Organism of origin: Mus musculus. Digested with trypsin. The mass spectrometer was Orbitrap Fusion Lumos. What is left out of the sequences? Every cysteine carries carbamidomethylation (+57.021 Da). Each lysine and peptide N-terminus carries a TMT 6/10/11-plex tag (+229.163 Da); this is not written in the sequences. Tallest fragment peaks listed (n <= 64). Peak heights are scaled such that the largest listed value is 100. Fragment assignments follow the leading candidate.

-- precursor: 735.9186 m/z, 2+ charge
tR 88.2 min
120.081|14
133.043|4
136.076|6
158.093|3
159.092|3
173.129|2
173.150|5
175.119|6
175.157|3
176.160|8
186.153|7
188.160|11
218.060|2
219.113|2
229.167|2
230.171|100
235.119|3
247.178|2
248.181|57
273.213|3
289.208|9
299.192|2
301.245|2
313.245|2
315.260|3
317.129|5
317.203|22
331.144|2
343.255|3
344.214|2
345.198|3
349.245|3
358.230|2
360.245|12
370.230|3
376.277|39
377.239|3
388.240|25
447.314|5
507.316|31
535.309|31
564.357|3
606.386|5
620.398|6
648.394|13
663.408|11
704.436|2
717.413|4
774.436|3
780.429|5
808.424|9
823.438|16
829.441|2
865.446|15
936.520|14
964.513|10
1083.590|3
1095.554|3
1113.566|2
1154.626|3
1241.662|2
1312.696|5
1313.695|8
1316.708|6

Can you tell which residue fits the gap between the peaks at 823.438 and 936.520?
The observed gap, 113.082, agrees with the residue mass of leucine or isoleucine (L/I), 113.084.

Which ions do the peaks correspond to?
376.28 -> y1; 507.32 -> y2; 606.39 -> y3; 663.41 -> y4; 823.44 -> y5; 936.52 -> y6; 1083.59 -> y7; 1154.63 -> y8; 317.20 -> b1; 388.24 -> b2; 535.31 -> b3; 648.39 -> b4; 808.42 -> b5; 865.45 -> b6; 964.51 -> b7; 1095.55 -> b8; 370.23 -> b2-18; 289.21 -> a1; 360.25 -> a2; 620.40 -> a4; 780.43 -> a5; 218.06 -> int CG; 219.11 -> int AF; 317.13 -> int CGV; 331.14 -> int LCG; 120.08 -> imm. F; 133.04 -> imm. C(cam); 230.17 -> intact tag

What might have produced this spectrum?
SAFLCGVMK 0.99

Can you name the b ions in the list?
b1, b2, b3, b4, b5, b6, b7 and b8.